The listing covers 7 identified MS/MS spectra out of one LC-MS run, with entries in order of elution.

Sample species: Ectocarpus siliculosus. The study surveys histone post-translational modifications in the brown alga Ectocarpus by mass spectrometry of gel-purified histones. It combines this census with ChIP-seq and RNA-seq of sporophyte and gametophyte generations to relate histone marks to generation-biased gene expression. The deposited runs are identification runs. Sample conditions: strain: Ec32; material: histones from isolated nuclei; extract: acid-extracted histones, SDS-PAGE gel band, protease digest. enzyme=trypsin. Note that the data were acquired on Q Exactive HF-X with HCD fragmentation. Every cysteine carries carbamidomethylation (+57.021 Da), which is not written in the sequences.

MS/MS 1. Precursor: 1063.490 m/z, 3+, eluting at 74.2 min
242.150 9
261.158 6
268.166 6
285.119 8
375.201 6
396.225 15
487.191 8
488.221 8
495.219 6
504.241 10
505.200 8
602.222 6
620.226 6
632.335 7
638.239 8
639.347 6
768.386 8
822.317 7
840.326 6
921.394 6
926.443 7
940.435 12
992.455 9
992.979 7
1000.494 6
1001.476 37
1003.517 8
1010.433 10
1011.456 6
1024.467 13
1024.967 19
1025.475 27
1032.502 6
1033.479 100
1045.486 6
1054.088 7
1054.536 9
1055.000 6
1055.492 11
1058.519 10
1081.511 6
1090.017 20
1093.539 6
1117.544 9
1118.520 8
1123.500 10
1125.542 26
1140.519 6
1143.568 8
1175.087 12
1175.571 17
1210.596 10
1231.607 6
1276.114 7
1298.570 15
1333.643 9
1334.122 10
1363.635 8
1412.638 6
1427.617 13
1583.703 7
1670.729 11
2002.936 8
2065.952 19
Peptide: GGSTGYDMAVALPGLQSGVEGDAEM(+15.99)FKENNK
Confidence: firm
Chemical formula: C134H210N36O50S2; Matched intensity: 71%; Cleavages seen: 18 of 30; Protein match: Manganese stabilising protein (PsbO, D8LG03)
Peak annotations:
242.150 9 int LQ
261.158 6 y2
268.166 6 int LPG
285.119 8 b4-H2O
375.201 6 y3
396.225 15 int PGLQ
487.191 8 none
488.221 8 none
495.219 6 none
504.241 10 y4
505.200 8 b6-H2O
602.222 6 none
620.226 6 b7-H2O
632.335 7 y5
638.239 8 b7
639.347 6 none
768.386 8 none
822.317 7 b9-H2O
840.326 6 b9
921.394 6 b10-H2O
926.443 7 y7
940.435 12 none
992.455 9 none
992.979 7 none
1000.494 6 none
1001.476 37 y19-CH4SO^2
1003.517 8 none
1010.433 10 b11
1011.456 6 none
1024.467 13 y19-H2O^2
1024.967 19 y19-NH3^2
1025.475 27 y29^3
1032.502 6 none
1033.479 100 y19^2
1045.486 6 none
1054.088 7 none
1054.536 9 none
1055.000 6 none
1055.492 11 y8
1058.519 10 none
1081.511 6 y20-NH3^2
1090.017 20 y20^2
1093.539 6 y21-CH4SO^2
1117.544 9 none
1118.520 8 none
1123.500 10 b12
1125.542 26 y21^2
1140.519 6 none
1143.568 8 none
1175.087 12 y22^2
1175.571 17 none
1210.596 10 y23^2
1231.607 6 none
1276.114 7 y24^2
1298.570 15 y11
1333.643 9 y25^2
1334.122 10 b27-H2O^2
1363.635 8 none
1412.638 6 none
1427.617 13 y12
1583.703 7 y14
1670.729 11 y15
2002.936 8 none
2065.952 19 y19

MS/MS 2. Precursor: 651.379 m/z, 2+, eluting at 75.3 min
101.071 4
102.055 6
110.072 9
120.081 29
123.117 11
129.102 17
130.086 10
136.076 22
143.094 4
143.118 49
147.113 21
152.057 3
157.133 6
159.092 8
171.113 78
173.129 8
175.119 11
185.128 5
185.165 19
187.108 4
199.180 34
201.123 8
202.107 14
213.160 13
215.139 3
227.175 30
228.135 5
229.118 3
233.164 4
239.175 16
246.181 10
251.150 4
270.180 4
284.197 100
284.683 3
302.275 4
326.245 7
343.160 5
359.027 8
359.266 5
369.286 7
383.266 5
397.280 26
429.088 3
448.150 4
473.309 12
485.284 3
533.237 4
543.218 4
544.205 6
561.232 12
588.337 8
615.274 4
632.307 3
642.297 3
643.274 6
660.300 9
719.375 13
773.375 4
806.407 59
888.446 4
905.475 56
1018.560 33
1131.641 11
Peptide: AVILVSMDNLVK
Confidence: firm
Chemical formula: C58H104N14O17S; Matched intensity: 70%; Cleavages seen: 10 of 11; Protein match: N-acetyl-gamma-glutamyl-phosphate reductase (NAG-PR, D8LSF8)
Peak annotations:
101.071 4 none
102.055 6 none
110.072 9 none
120.081 29 none
123.117 11 none
129.102 17 y1-H2O
130.086 10 y1-NH3
136.076 22 none
143.094 4 none
143.118 49 a2
147.113 21 y1
152.057 3 none
157.133 6 none
159.092 8 none
171.113 78 b2
173.129 8 none
175.119 11 none
185.128 5 none
185.165 19 int VI-CO
187.108 4 int VS
199.180 34 int IL-CO
201.123 8 none
202.107 14 none
213.160 13 int VI
215.139 3 none
227.175 30 int IL
228.135 5 int NL
229.118 3 none
233.164 4 none
239.175 16 none
246.181 10 y2
251.150 4 none
270.180 4 none
284.197 100 b3
284.683 3 none
302.275 4 none
326.245 7 int VIL
343.160 5 int DNL
359.027 8 none
359.266 5 y3
369.286 7 a4
383.266 5 none
397.280 26 b4
429.088 3 none
448.150 4 int SMDN
473.309 12 y4
485.284 3 none
533.237 4 none
543.218 4 none
544.205 6 none
561.232 12 none
588.337 8 y5
615.274 4 none
632.307 3 none
642.297 3 none
643.274 6 none
660.300 9 none
719.375 13 y6
773.375 4 none
806.407 59 y7
888.446 4 y8-NH3
905.475 56 y8
1018.560 33 y9
1131.641 11 y10

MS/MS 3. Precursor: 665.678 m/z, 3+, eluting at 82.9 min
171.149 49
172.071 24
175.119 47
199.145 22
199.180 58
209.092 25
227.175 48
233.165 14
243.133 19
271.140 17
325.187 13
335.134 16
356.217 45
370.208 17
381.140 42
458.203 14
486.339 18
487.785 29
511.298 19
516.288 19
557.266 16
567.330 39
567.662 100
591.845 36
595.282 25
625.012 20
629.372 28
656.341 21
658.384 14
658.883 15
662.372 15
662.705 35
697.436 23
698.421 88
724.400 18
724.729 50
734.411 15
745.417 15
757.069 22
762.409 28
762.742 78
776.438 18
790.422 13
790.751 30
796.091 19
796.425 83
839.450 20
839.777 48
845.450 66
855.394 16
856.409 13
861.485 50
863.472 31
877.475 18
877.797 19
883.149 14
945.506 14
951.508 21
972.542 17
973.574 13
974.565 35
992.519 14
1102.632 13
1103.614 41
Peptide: (-17.03)-QPGDFGLDPLNLTSNPAKK
Confidence: good
Chemical formula: C89H139N23O29; Matched intensity: 8%; Cleavages seen: 6 of 18; Protein match: Light harvesting complex protein (LHCP49, D7G3A4)
Peak annotations:
171.149 49 none
172.071 24 none
175.119 47 none
199.145 22 none
199.180 58 none
209.092 25 b2
227.175 48 none
233.165 14 none
243.133 19 none
271.140 17 none
325.187 13 none
335.134 16 none
356.217 45 none
370.208 17 none
381.140 42 b4
458.203 14 none
486.339 18 none
487.785 29 none
511.298 19 none
516.288 19 none
557.266 16 none
567.330 39 none
567.662 100 none
591.845 36 y11^2
595.282 25 none
625.012 20 none
629.372 28 none
656.341 21 none
658.384 14 none
658.883 15 none
662.372 15 none
662.705 35 none
697.436 23 none
698.421 88 none
724.400 18 none
724.729 50 none
734.411 15 y14^2
745.417 15 y7
757.069 22 none
762.409 28 none
762.742 78 none
776.438 18 none
790.422 13 none
790.751 30 none
796.091 19 none
796.425 83 none
839.450 20 none
839.777 48 none
845.450 66 none
855.394 16 none
856.409 13 none
861.485 50 none
863.472 31 none
877.475 18 none
877.797 19 none
883.149 14 none
945.506 14 none
951.508 21 none
972.542 17 y9
973.574 13 none
974.565 35 none
992.519 14 none
1102.632 13 none
1103.614 41 none
Likely also present: THNLEPYFESFINNLR [z=3] - y1 175.119; y4 516.288; b5 595.282; y5 629.372; y6 776.438; b7 855.394; y7 863.472; y8 992.519

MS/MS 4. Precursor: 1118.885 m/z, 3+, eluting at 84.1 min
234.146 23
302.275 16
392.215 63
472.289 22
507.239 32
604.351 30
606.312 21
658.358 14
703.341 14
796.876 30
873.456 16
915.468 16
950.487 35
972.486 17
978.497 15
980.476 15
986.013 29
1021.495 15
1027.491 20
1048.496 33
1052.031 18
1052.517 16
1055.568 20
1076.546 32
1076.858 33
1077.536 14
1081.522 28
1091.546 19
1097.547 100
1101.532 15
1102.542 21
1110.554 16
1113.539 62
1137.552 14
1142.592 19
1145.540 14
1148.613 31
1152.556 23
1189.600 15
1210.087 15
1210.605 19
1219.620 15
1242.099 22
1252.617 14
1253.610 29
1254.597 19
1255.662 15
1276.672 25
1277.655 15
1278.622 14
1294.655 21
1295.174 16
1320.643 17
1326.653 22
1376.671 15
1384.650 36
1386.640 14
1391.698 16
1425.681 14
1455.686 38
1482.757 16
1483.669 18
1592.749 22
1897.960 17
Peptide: VINDNFGIKEALM(+15.99)TTVHAMTATQM(+15.99)VVDGTSK
Confidence: good
Chemical formula: C142H236N38O49S3; Matched intensity: 38%; Cleavages seen: 14 of 30; Protein match: Glyceraldehyde-3-phosphate dehydrogenase (GAP, D7FSU9)
Peak annotations:
234.146 23 y2
302.275 16 none
392.215 63 y4
472.289 22 none
507.239 32 y5
604.351 30 none
606.312 21 y6
658.358 14 none
703.341 14 b6
796.876 30 y15^2
873.456 16 b8
915.468 16 none
950.487 35 b17^2
972.486 17 none
978.497 15 none
980.476 15 y9
986.013 29 b18^2
1021.495 15 none
1027.491 20 none
1048.496 33 none
1052.031 18 none
1052.517 16 none
1055.568 20 none
1076.546 32 none
1076.858 33 none
1077.536 14 y20^2
1081.522 28 y10
1091.546 19 none
1097.547 100 none
1101.532 15 none
1102.542 21 none
1110.554 16 none
1113.539 62 none
1137.552 14 b21^2
1142.592 19 none
1145.540 14 none
1148.613 31 none
1152.556 23 y11
1189.600 15 none
1210.087 15 none
1210.605 19 none
1219.620 15 none
1242.099 22 none
1252.617 14 none
1253.610 29 y12
1254.597 19 none
1255.662 15 none
1276.672 25 none
1277.655 15 none
1278.622 14 none
1294.655 21 y25-CH4SO^2
1295.174 16 none
1320.643 17 y13-CH4SO
1326.653 22 y25^2
1376.671 15 none
1384.650 36 y13
1386.640 14 none
1391.698 16 y26-NH3^2
1425.681 14 none
1455.686 38 y14
1482.757 16 none
1483.669 18 none
1592.749 22 y15
1897.960 17 none

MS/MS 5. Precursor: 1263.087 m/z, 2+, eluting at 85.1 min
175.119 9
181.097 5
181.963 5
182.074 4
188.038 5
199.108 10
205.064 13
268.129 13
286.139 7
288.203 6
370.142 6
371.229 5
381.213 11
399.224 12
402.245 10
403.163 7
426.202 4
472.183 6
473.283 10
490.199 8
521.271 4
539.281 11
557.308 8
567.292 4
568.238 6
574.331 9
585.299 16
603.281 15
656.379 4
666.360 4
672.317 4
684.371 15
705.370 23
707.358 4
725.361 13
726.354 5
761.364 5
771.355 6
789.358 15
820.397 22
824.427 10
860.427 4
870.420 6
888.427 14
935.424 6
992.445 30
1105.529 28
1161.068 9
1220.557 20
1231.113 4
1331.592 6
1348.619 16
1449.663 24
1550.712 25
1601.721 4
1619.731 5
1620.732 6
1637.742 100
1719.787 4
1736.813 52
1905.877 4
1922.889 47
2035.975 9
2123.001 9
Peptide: GM(+15.99)PTSLWVSTTQDLGDDMTANLR
Confidence: firm
Chemical formula: C105H169N29O39S2; Matched intensity: 88%; Cleavages seen: 20 of 22; Protein match: Adhesin domain-containing protein (Esi_0024_0144, D8LJ91)
Peak annotations:
175.119 9 y1
181.097 5 int PT-H2O
181.963 5 none
182.074 4 none
188.038 5 none
199.108 10 int PT
205.064 13 b2
268.129 13 int PTS-H2O
286.139 7 int PTS
288.203 6 y2
370.142 6 none
371.229 5 none
381.213 11 none
399.224 12 int PTSL
402.245 10 y3
403.163 7 b4
426.202 4 none
472.183 6 b5-H2O
473.283 10 y4
490.199 8 b5
521.271 4 none
539.281 11 b6-CH4SO
557.308 8 y5-NH3
567.292 4 none
568.238 6 none
574.331 9 y5
585.299 16 int PTSLW
603.281 15 b6
656.379 4 none
666.360 4 none
672.317 4 none
684.371 15 int PTSLWV
705.370 23 y6
707.358 4 none
725.361 13 b7-CH4SO
726.354 5 none
761.364 5 a7
771.355 6 b7-H2O
789.358 15 b7
820.397 22 y7
824.427 10 b8-CH4SO
860.427 4 a8
870.420 6 b8-H2O
888.427 14 b8
935.424 6 y8
992.445 30 y9
1105.529 28 y10
1161.068 9 none
1220.557 20 y11
1231.113 4 none
1331.592 6 y12-NH3
1348.619 16 y12
1449.663 24 y13
1550.712 25 y14
1601.721 4 none
1619.731 5 y15-H2O
1620.732 6 y15-H2O 13C
1637.742 100 y15
1719.787 4 y16-NH3
1736.813 52 y16
1905.877 4 y17-NH3
1922.889 47 y17
2035.975 9 y18
2123.001 9 y19

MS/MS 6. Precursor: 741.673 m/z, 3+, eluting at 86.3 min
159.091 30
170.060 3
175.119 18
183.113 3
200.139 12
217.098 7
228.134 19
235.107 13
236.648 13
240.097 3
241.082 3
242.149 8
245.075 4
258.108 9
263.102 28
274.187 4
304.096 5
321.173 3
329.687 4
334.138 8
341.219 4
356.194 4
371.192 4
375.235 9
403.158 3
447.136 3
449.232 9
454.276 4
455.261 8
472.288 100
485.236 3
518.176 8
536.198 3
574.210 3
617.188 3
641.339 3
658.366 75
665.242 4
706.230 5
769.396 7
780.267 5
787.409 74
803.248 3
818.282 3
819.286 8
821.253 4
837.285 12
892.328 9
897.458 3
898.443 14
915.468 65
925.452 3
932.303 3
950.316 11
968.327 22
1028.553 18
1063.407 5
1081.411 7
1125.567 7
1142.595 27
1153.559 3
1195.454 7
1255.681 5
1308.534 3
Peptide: FDASDEDGMINLQEWPTVR
Confidence: firm
Chemical formula: C96H143N25O34S; Matched intensity: 90%; Cleavages seen: 16 of 18; Protein match: Alkaline phosphatase (Esi_0016_0048, D7FLI4)
Peak annotations:
159.091 30 immonium W
170.060 3 none
175.119 18 y1
183.113 3 none
200.139 12 none
217.098 7 none
228.134 19 y4-NH3^2
235.107 13 a2
236.648 13 y4^2
240.097 3 int QE-H2O
241.082 3 none
242.149 8 int LQ
245.075 4 int DE
258.108 9 int QE
263.102 28 b2
274.187 4 y2
304.096 5 int DGM
321.173 3 y5-NH3^2
329.687 4 y5^2
334.138 8 b3
341.219 4 int INL
356.194 4 int NLQ
371.192 4 int LQE
375.235 9 y3
403.158 3 b4-H2O
447.136 3 int SDED
449.232 9 y7-H2O^2
454.276 4 y4-H2O
455.261 8 y4-NH3
472.288 100 y4
485.236 3 int NLQE
518.176 8 none
536.198 3 b5
574.210 3 none
617.188 3 none
641.339 3 y5-NH3
658.366 75 y5
665.242 4 b6
706.230 5 none
769.396 7 y6-H2O
780.267 5 b7
787.409 74 y6
803.248 3 none
818.282 3 none
819.286 8 b8-H2O
821.253 4 none
837.285 12 b8
892.328 9 none
897.458 3 y7-H2O
898.443 14 y7-NH3
915.468 65 y7
925.452 3 none
932.303 3 none
950.316 11 b9-H2O
968.327 22 b9
1028.553 18 y8
1063.407 5 b10-H2O
1081.411 7 b10
1125.567 7 y9-NH3
1142.595 27 y9
1153.559 3 none
1195.454 7 b11
1255.681 5 y10
1308.534 3 b12

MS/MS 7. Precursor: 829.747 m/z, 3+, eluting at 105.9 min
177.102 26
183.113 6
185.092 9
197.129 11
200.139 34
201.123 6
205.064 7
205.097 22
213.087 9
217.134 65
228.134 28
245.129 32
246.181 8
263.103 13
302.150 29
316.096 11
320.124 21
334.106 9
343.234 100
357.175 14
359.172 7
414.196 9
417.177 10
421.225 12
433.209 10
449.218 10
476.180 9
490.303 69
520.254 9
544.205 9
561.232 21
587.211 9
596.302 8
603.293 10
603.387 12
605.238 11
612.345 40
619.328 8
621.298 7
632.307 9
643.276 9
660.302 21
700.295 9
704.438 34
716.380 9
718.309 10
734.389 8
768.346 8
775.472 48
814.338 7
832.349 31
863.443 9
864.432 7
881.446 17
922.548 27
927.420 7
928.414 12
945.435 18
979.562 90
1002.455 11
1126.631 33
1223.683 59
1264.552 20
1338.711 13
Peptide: NLEGM(+15.99)VGDIGFDPFGFATIFPVK
Confidence: firm
Chemical formula: C117H171N25O33S; Matched intensity: 89%; Cleavages seen: 19 of 22; Protein match: Light harvesting complex protein (LHCP4, D8LCR7)
Peak annotations:
177.102 26 int GF-CO
183.113 6 none
185.092 9 int DP-CO
197.129 11 int PV
200.139 34 a2
201.123 6 none
205.064 7 int GM(+15.99)
205.097 22 int GF
213.087 9 int DP
217.134 65 int PF-CO
228.134 28 b2
245.129 32 int PF
246.181 8 y2
263.103 13 int FD
302.150 29 int PFG
316.096 11 int EGM(+15.99)-H2O
320.124 21 int GFD
334.106 9 int EGM(+15.99)
343.234 100 y3
357.175 14 b3
359.172 7 none
414.196 9 b4
417.177 10 int GFDP
421.225 12 none
433.209 10 int DIGF
449.218 10 int PFGF
476.180 9 none
490.303 69 y4
520.254 9 int PFGFA
544.205 9 b5-NH3
561.232 21 b5
587.211 9 none
596.302 8 b6-CH4SO
603.293 10 none
603.387 12 y5
605.238 11 none
612.345 40 y11^2
619.328 8 none
621.298 7 none
632.307 9 a6
643.276 9 b6-NH3
660.302 21 b6
700.295 9 b7-NH3
704.438 34 y6
716.380 9 none
718.309 10 none
734.389 8 y13-H2O^2
768.346 8 none
775.472 48 y7
814.338 7 b8-H2O
832.349 31 b8
863.443 9 none
864.432 7 none
881.446 17 none
922.548 27 y8
927.420 7 b9-H2O
928.414 12 b9-NH3
945.435 18 b9
979.562 90 y9
1002.455 11 b10
1126.631 33 y10
1223.683 59 y11
1264.552 20 b12
1338.711 13 y12